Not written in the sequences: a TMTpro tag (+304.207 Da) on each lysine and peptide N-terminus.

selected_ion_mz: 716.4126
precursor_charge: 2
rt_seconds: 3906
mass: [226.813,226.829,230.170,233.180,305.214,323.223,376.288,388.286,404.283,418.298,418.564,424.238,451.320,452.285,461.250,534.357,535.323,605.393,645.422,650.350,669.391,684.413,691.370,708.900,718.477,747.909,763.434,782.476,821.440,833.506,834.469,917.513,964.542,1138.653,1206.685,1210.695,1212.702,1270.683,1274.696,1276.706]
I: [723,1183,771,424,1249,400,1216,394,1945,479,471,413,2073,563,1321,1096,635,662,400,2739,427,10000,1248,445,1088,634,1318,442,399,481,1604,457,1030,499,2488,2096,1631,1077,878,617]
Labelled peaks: 451.320 (y1 +K), 669.391 (y3 +AM(ox)), 782.476 (y4 +L), 404.283 (b1 +V), 535.323 (b2 +M), 650.350 (b3 +D), 763.434 (b4 +L), 834.469 (b5 +A), 534.357 (y2-CH4SO), 605.393 (y3-CH4SO), 718.477 (y4-CH4SO), 833.506 (y5-CH4SO), 964.542 (y6-CH4SO), 917.513 (b6-CH4SO), 376.288 (a1), 684.413 (precursor-CH4SO 2+), 305.214 (whole tag)
Match: VMDLAM(ox)K
Conf.: fairly confident
Other candidates: VMDLSMK, doubtful
The evidence is split between these peptides.
Mods: oxidation on M6
Chemical formula: C50[13C]14H112N10[15N]4O17S2
Calculated monoisotopic mass: 1430.8122 Da
Precursor error: -1.1 ppm
Precursor neutral mass: 1430.811 Da
Stretches of unproven order: none

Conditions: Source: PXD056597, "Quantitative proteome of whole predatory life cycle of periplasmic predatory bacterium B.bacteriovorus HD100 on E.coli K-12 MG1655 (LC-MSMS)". The sample material stems from Bdellovibrio bacteriovorus HD100. Recorded for this sample: strain: HD100 and K-12 MG1655; material: cell pellet; genotype: wild type; medium: Ca/HEPES buffer. Protease for the digest: trypsin. Source instrument: Orbitrap Fusion Lumos.